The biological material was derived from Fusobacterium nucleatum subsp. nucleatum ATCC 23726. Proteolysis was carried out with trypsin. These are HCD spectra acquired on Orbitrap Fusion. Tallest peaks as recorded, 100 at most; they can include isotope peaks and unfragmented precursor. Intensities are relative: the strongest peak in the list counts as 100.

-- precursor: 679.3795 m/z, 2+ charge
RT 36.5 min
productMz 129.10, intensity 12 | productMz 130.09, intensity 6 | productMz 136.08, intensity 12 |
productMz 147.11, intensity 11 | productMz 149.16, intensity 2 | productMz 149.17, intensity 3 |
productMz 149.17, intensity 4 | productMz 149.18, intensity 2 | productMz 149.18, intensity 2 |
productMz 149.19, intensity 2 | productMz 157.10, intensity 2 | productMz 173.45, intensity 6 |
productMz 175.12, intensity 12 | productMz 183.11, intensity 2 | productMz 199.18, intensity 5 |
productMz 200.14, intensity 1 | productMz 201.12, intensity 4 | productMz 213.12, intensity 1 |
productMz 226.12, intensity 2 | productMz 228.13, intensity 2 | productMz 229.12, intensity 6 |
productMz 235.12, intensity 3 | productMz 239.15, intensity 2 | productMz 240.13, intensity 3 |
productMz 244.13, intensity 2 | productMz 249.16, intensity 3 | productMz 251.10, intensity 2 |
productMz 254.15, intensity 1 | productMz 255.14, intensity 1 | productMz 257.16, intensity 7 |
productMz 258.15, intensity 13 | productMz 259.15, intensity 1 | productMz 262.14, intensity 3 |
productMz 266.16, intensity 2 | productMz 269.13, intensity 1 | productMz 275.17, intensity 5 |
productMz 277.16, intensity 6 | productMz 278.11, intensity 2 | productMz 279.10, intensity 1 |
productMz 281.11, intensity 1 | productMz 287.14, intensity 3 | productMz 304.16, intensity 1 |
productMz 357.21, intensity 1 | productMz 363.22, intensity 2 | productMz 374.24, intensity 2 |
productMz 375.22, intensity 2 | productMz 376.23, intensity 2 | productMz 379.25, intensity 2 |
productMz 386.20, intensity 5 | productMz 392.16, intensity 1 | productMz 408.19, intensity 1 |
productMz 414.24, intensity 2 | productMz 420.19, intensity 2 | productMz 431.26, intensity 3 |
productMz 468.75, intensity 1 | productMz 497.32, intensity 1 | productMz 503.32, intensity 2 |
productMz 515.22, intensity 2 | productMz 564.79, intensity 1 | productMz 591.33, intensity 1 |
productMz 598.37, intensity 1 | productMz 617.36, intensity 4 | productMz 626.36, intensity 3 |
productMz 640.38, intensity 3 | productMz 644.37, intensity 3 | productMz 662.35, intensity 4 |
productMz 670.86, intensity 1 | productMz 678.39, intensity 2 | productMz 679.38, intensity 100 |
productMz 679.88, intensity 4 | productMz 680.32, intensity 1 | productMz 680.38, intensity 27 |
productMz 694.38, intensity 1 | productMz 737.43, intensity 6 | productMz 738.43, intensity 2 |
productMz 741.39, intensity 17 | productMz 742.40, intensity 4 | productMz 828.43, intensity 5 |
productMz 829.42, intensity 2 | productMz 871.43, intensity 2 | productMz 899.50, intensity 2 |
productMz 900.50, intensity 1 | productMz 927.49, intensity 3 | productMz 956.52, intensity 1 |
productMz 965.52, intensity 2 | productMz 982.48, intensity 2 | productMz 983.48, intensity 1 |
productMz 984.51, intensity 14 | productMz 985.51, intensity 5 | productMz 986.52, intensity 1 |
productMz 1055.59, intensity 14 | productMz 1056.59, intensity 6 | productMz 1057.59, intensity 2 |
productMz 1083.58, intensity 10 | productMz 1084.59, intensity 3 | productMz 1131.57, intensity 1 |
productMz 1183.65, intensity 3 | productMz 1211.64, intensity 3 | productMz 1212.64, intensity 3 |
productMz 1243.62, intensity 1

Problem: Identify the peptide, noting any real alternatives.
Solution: IINREN[+0.9840]SVGVQK
Conf.: 99%

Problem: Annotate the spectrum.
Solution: 129.10 (y1-H2O+), 130.09 (y1-NH3+), 147.11 (y1+), 199.18 (a2+), 226.12 (int SVG-H2O), 244.13 (int SVG), 257.16 (y2-H2O+), 258.15 (y2-NH3+), 259.15 (y2-NH3+ iso1), 275.17 (y2+), 357.21 (y3-NH3+), 374.24 (y3+), 414.24 (y4-NH3+), 431.26 (y4+), 497.32 (b4+), 515.22 (int NREN[+0.9840]), 598.37 (a5+), 617.36 (y6+), 626.36 (b5+), 670.86 (precursor-NH3++), 679.38 (precursor++), 679.88 (precursor++ iso1), 741.39 (b6+), 742.40 (b6+ iso1), 828.43 (b7+), 829.42 (b7+ iso1), 899.50 (a8+), 900.50 (a8+ iso1), 927.49 (b8+), 956.52 (a9+), 984.51 (b9+), 985.51 (b9+ iso1), 986.52 (b9+ iso2), 1055.59 (a10+), 1056.59 (a10+ iso1), 1057.59 (a10+ iso2), 1083.58 (b10+), 1084.59 (b10+ iso1), 1131.57 (y10+), 1183.65 (a11+), 1211.64 (b11+), 1212.64 (b11+ iso1)